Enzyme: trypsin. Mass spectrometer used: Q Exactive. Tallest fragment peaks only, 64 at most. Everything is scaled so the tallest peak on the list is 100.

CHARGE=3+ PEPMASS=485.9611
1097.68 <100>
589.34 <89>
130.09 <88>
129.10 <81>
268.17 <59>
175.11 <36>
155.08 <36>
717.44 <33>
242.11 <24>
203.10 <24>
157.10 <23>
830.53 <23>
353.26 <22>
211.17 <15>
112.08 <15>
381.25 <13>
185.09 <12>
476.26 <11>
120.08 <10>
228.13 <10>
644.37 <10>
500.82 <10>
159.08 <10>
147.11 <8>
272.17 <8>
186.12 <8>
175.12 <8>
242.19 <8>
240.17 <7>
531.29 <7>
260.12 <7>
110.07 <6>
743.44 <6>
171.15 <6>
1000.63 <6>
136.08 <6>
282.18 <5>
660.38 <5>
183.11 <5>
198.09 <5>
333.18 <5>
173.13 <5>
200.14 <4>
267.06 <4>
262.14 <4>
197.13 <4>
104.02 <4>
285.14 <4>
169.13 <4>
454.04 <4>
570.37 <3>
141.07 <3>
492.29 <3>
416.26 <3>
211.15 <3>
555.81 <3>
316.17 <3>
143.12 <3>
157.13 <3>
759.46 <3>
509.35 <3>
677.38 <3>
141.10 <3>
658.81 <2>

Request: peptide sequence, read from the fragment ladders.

The precursor at m/z 485.9611, charge 3+, has a neutral mass of 1454.861 Da.

Here is the y series, read from the C-terminus and starting from water plus a proton (19.018):
y1 175.12: +156.10 = R
y ion 492.29: +317.17 = an open gap
y ion 589.34: +97.05 = P
y ion 717.44: +128.10 = K
y ion 830.53: +113.09 = L/I
y ion 1000.63: +170.10 = possibly A + V, or G + L/I (order not shown)
y ion 1097.68: +97.05 = P
Between the last y ion and the whole peptide (MH+): 358.19 = an open gap

b series | from N-terminus | start H+ (1.007):
b2 203.10: +202.09 = possibly A + M, or C + V, or T + T (order not shown)
b3 260.12: +57.02 = G

Across the two ladders, b 260.12 to the complement of y 1097.68: 99.08 = V

These singly charged ions give only part of the sequence: (202.09 Da)GVP(170.10 Da)LKP(317.17 Da)R. Read L as L or I.

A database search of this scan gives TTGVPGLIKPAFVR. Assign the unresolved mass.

Gap 202.09 -> TT (202.095)
Gap 170.10 -> GL (170.106)
Gap 317.17 -> AFV (317.174)
Whole peptide: calculated 1454.861 Da, measured 1454.861.

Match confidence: almost certain
Annotated peaks: 120.08 [Imm-F], 129.10 [int(GV-CO)], 141.07 [int(TG-H2O)], 155.08 [int(PG)], 157.10 [int(GV)], 159.08 [int(TG)], 169.13 [int(VP-CO)], 175.11 [a2], 175.12 [y1], 185.09 [b2-H2O], 197.13 [int(VP)], 203.10 [b2], 242.11 [b3-H2O], 242.19 [int(IK)], 260.12 [b3], 268.17 [int(PGL)], 316.17 [int(PAF)], 381.25 [int(PGLI)], 492.29 [y4], 500.82 [y9(2+)], 509.35 [int(PGLIK)], 589.34 [y5], 717.44 [y6], 830.53 [y7], 1000.63 [y9], 1097.68 [y10]